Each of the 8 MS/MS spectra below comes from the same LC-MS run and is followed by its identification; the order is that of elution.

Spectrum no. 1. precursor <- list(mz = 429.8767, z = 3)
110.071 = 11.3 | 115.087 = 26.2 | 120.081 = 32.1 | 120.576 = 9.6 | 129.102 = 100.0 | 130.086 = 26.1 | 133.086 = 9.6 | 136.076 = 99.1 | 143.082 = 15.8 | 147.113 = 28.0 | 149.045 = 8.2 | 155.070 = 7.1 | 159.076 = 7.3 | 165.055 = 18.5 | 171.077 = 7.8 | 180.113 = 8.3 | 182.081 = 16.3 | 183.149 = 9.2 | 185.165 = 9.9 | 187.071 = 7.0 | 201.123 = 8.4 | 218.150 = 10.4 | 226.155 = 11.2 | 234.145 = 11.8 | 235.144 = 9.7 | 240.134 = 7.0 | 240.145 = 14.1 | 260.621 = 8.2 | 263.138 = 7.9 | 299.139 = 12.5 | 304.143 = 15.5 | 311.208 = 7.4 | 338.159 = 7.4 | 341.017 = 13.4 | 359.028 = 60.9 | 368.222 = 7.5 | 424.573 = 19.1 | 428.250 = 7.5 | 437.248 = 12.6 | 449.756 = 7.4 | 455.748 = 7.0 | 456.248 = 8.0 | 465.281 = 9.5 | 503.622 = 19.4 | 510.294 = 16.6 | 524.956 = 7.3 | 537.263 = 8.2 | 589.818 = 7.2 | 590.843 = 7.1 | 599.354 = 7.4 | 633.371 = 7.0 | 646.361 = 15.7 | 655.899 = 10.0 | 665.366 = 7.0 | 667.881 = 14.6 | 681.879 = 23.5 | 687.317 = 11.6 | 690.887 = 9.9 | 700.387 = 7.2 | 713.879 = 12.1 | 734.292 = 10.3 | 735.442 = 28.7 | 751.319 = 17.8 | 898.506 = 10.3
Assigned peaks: 182.081 [y_1 +Y]; 304.143 [b_2 +RM[Oxidation]]; 751.319 [b_6]; 240.145 [b_2-CH4SO]; 687.317 [b_6-CH4SO]; 734.292 [b_6-NH3]; 120.081 [imm. F]; 136.076 [imm. Y]
Proposed sequence: RM[Oxidation]FNGEKINY [90%]
Calculated mass: 1286.6078 Da
Bond coverage: 3 of 9

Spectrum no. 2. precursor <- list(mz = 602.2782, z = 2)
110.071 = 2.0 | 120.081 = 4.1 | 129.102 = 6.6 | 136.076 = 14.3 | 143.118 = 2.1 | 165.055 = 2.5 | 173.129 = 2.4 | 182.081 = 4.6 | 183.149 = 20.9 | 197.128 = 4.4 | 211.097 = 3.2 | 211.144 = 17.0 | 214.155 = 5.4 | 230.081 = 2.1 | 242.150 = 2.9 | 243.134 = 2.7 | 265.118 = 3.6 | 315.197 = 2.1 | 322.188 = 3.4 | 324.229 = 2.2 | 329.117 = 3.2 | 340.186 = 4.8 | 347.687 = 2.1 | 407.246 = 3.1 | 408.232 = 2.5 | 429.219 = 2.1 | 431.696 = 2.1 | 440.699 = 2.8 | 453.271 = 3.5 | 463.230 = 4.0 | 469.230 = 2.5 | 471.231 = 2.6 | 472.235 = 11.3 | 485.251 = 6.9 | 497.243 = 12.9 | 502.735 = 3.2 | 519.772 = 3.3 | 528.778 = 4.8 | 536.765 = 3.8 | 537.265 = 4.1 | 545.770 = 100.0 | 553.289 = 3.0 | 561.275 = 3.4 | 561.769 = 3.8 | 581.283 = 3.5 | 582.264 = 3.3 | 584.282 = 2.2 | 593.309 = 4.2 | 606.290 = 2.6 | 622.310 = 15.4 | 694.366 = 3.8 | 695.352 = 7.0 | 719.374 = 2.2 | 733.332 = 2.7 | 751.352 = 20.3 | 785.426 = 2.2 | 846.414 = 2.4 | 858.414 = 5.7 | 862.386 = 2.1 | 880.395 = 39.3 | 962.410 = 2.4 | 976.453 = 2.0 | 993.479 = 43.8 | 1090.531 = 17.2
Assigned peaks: 182.081 [y_1 +Y]; 329.117 [y_2 +M[Oxidation]]; 962.410 [y_7]; 242.150 [b_2 +QL]; 265.118 [y_2-CH4SO]; 581.283 [b_5-H2O]; 582.264 [b_5-NH3]; 694.366 [b_6-H2O]; 695.352 [b_6-NH3]; 347.687 [b_6-H2O++]; 858.414 [b_7-NH3]; 429.219 [b_7-H2O++]; 502.735 [b_8-H2O++]; 214.155 [a_2]; 110.071 [imm. H]; 136.076 [imm. Y]
Proposed sequence: QLYGHIYM[Oxidation]Y [90%]
Calculated mass: 1202.5430 Da
Bond coverage: 3 of 8

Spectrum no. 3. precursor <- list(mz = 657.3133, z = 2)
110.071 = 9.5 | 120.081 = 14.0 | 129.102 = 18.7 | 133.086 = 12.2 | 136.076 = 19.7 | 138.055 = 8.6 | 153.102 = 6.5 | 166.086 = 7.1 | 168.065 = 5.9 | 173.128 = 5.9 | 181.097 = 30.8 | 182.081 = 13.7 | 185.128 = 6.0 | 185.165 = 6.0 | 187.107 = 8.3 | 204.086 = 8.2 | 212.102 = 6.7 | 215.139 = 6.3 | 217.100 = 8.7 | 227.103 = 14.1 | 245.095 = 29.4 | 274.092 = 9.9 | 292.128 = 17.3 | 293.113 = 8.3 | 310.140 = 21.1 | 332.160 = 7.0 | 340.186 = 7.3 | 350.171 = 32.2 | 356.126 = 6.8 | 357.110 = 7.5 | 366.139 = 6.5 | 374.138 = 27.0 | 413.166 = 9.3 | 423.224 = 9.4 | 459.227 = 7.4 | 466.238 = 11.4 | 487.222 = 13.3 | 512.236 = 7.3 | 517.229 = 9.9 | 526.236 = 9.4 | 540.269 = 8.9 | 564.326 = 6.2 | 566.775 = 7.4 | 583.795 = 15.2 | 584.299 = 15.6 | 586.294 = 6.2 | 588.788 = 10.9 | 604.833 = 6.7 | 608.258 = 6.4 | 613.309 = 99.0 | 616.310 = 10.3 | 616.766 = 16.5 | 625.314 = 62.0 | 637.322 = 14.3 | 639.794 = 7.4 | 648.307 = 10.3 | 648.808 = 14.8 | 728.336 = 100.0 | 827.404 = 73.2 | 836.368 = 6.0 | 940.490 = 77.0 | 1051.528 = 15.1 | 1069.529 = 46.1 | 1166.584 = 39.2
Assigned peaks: 182.081 [y_1 +Y]; 310.140 [y_2 +Q]; 466.238 [y_3 +R]; 613.309 [y_4 +F]; 728.336 [y_5 +D]; 827.404 [y_6 +V]; 940.490 [y_7 +L]; 1069.529 [y_8 +E]; 1166.584 [y_9 +P]; 583.795 [y_9++]; 245.095 [b_2 +M[Oxidation]P]; 374.138 [b_3 +E]; 487.222 [b_4 +L]; 586.294 [b_5 +V]; 566.775 [b_9++]; 292.128 [y_2-H2O]; 293.113 [y_2-NH3]; 1051.528 [y_8-H2O]; 181.097 [b_2-CH4SO]; 356.126 [b_3-H2O]; 423.224 [b_4-CH4SO]; 637.322 [b_6-CH4SO]; 217.100 [a_2]; 459.227 [a_4]; 625.314 [prec-CH4SO++]; 648.307 [prec-H2O++]; 227.103 [internal-PE]; 340.186 [internal-PEL]; 120.081 [imm. F]; 136.076 [imm. Y]; 584.299 [y_9++ 13C]; 648.808 [prec-H2O++ 13C]
Proposed sequence: M[Oxidation]PELVDFRQY [99%]
Calculated mass: 1312.6122 Da
Bond coverage: 9 of 9

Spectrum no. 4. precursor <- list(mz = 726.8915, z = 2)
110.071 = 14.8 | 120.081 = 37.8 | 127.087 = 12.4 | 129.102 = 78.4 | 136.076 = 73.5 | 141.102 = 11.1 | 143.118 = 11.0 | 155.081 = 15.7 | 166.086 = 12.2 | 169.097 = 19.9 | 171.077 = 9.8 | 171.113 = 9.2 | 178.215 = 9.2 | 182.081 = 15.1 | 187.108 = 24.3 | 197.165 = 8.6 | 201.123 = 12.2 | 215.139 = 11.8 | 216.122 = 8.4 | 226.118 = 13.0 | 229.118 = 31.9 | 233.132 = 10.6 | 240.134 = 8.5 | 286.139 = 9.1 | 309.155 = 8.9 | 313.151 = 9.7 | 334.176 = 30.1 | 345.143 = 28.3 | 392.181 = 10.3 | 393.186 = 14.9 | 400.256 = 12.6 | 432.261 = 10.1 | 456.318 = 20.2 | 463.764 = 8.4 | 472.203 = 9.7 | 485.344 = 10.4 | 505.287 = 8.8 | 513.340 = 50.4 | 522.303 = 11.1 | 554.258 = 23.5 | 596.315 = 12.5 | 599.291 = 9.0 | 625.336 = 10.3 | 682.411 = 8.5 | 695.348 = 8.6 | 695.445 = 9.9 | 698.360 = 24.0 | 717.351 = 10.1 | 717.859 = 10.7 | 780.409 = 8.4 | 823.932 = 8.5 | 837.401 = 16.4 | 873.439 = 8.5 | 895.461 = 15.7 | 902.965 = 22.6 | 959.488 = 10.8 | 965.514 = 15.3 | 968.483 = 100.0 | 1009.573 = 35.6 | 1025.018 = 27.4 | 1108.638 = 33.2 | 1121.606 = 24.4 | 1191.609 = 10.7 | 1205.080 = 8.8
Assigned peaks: 182.081 [y_1 +Y]; 345.143 [y_2 +Y]; 456.318 [b_4]; 695.445 [b_7 +PAA]; 1009.573 [b_10 +AQD]; 505.287 [b_10++]; 1108.638 [b_11 +V]; 136.076 [imm. Y]
Proposed sequence: KTILPAAAQDVYY [90%]
Calculated mass: 1451.7660 Da
Bond coverage: 5 of 12

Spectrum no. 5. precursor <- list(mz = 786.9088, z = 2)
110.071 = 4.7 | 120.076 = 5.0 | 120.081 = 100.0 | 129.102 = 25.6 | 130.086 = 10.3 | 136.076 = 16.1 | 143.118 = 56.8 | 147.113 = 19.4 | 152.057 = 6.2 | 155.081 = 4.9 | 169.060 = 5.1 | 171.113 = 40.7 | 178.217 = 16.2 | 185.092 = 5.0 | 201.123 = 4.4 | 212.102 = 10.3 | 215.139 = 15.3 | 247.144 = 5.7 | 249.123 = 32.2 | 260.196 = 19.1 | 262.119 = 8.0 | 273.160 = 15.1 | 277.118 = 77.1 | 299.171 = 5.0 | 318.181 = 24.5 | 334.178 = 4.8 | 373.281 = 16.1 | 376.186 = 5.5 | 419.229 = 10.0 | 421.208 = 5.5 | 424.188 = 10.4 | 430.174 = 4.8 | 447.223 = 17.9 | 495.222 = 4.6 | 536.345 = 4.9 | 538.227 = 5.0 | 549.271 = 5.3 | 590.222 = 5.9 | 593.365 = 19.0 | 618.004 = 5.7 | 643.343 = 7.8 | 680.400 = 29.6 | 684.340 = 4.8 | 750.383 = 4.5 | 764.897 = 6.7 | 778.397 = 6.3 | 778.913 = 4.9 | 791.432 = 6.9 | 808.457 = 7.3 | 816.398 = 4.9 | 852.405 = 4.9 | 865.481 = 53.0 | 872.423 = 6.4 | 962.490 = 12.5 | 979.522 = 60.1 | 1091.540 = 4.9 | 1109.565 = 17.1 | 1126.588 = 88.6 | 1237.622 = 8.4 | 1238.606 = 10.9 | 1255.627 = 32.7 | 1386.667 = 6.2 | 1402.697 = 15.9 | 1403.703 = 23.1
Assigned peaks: 147.113 [y_1 +K]; 260.196 [y_2 +L]; 373.281 [y_3 +L]; 536.345 [y_4 +Y]; 593.365 [y_5 +G]; 680.400 [y_6 +S]; 808.457 [y_7 +Q]; 865.481 [y_8 +G]; 979.522 [y_9 +N]; 1126.588 [y_10 +F]; 1255.627 [y_11 +E]; 1402.697 [y_12 +F]; 171.113 [b_2 +AV]; 318.181 [b_3 +F]; 447.223 [b_4 +E]; 129.102 [y_1-H2O]; 130.086 [y_1-NH3]; 791.432 [y_7-NH3]; 962.490 [y_9-NH3]; 1109.565 [y_10-NH3]; 1237.622 [y_11-H2O]; 1238.606 [y_11-NH3]; 143.118 [a_2]; 419.229 [a_4]; 778.397 [prec-NH3++]; 247.144 [internal-VF]; 249.123 [internal-FE-CO]; 262.119 [internal-FN]; 277.118 [internal-FE]; 334.178 [internal-GYL]; 376.186 [internal-VFE]; 421.208 [internal-SGYL]; 424.188 [internal-FEF]; 538.227 [internal-FEFN]; 120.081 [imm. F]; 136.076 [imm. Y]; 1403.703 [y_12 13C]
Proposed sequence: AVFEFNGQSGYLLK [99%]
Calculated mass: 1571.7984 Da
Bond coverage: 12 of 13

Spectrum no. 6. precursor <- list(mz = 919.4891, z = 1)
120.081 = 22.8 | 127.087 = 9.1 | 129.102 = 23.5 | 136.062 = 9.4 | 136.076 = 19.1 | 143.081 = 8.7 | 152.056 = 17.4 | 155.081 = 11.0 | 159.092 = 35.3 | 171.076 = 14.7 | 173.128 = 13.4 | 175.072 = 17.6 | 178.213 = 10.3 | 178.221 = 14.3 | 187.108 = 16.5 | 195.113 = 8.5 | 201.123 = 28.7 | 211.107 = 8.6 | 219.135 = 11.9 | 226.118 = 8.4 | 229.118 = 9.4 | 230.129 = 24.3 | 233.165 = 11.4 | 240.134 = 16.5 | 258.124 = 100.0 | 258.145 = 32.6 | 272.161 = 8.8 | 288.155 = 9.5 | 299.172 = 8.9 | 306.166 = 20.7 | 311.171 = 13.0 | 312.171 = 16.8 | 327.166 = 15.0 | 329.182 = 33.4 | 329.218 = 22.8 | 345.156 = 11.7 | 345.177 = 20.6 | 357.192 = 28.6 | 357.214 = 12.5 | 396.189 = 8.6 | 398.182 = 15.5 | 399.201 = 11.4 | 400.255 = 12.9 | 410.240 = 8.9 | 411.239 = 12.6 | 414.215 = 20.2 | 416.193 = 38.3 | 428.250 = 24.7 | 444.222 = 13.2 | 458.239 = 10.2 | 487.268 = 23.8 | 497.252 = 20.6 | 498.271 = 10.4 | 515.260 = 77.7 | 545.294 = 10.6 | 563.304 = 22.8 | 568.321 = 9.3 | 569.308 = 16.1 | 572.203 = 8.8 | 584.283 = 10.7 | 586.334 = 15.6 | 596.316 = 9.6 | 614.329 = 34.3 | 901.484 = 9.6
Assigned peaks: 219.135 [y_2 +SL]; 306.166 [y_3 +S]; 563.304 [y_6 +TGV]; 258.124 [b_2 +WA]; 357.192 [b_3 +V]; 458.239 [b_4 +T]; 515.260 [b_5 +G]; 614.329 [b_6 +V]; 201.123 [y_2-H2O]; 288.155 [y_3-H2O]; 545.294 [y_6-H2O]; 497.252 [b_5-H2O]; 596.316 [b_6-H2O]; 230.129 [a_2]; 487.268 [a_5]; 586.334 [a_6]; 901.484 [prec-H2O]; 240.134 [internal-VTG-H2O]; 258.145 [internal-VTG]; 272.161 [internal-AVT]; 329.182 [internal-AVTG]; 345.177 [internal-TGVS]; 357.214 [internal-VTGV]; 159.092 [imm. W]
Proposed sequence: WAVTGVSSL [99%]
Calculated mass: 918.4811 Da
Bond coverage: 6 of 8

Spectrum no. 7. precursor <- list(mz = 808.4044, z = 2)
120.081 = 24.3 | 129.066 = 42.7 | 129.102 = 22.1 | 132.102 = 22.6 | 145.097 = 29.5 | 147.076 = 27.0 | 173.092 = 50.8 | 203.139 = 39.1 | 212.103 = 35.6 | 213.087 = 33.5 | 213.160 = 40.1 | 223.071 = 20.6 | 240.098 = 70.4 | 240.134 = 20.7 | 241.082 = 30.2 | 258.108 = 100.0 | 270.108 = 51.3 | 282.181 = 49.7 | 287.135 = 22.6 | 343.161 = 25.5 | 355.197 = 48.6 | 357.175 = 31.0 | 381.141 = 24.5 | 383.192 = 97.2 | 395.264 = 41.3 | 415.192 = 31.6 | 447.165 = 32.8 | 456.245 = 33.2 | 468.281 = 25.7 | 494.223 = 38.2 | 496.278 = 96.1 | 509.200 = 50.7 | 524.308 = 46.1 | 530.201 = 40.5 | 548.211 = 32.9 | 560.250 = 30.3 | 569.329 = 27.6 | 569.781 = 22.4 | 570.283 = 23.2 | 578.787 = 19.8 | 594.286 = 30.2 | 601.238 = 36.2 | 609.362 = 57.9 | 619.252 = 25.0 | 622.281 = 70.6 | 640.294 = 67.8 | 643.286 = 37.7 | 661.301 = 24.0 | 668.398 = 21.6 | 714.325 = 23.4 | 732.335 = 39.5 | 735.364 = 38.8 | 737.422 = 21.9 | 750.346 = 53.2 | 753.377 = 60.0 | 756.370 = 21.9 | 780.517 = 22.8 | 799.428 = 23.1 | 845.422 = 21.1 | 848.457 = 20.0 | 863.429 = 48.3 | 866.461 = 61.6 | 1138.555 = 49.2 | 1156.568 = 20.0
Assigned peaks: 132.102 [y_1 +L]; 203.139 [y_2 +A]; 750.346 [y_8]; 863.429 [y_9 +L]; 258.108 [b_2 +EQ]; 640.294 [b_6]; 753.377 [b_7 +I]; 866.461 [b_8 +L]; 732.335 [y_8-H2O]; 799.428 [y_9-CH4SO]; 845.422 [y_9-H2O]; 240.098 [b_2-H2O]; 241.082 [b_2-NH3]; 509.200 [b_5-H2O]; 622.281 [b_6-H2O]; 735.364 [b_7-H2O]; 848.457 [b_8-H2O]; 270.108 [internal-PDG]; 287.135 [internal-GQT]; 383.192 [internal-PDGL]; 496.278 [internal-PDGLI]; 609.362 [internal-PDGLIL]
Proposed sequence: EQPDGLILGM[Oxidation]GGQTAL [90%]
Calculated mass: 1614.7923 Da
Bond coverage: 6 of 15

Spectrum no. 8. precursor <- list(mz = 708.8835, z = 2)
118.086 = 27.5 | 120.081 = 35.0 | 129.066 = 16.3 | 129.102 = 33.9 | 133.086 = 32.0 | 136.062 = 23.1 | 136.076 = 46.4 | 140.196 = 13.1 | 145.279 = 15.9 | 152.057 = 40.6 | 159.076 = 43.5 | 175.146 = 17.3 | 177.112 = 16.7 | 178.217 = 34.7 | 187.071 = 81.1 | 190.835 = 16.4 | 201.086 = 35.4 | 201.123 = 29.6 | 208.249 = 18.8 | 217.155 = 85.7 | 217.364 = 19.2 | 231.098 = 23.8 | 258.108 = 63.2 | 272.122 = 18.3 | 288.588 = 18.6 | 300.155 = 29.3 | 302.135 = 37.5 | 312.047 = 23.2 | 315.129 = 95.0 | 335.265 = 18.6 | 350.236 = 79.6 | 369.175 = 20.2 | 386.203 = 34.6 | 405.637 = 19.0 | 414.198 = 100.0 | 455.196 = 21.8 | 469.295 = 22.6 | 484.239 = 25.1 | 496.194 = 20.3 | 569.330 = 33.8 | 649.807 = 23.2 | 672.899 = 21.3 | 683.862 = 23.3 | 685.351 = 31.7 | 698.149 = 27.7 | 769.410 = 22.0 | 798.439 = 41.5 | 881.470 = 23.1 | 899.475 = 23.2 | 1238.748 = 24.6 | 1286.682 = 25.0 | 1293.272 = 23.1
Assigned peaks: 118.086 [y_1 +V]; 217.155 [y_2 +V]; 187.071 [b_2 +DA]; 258.108 [b_3 +A]; 315.129 [b_4 +G]; 414.198 [b_5 +V]; 685.351 [b_8 +ASL]; 798.439 [b_9 +L]; 899.475 [b_10 +T]; 881.470 [b_10-H2O]; 159.076 [a_2]; 386.203 [a_5]; 300.155 [internal-AEV]; 302.135 [internal-TAE]
Proposed sequence: DAAGVASLLTTAEVV [99%]
Calculated mass: 1415.7508 Da
Bond coverage: 9 of 14

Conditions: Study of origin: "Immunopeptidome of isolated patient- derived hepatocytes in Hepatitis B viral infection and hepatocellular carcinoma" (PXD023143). The specimen is from Homo sapiens. The sample: extract: HLA-I bound peptides (immunoprecipitation). No enzymatic digestion preceded the measurement of these peptides. Run on Orbitrap Fusion Lumos, fragmented with HCD.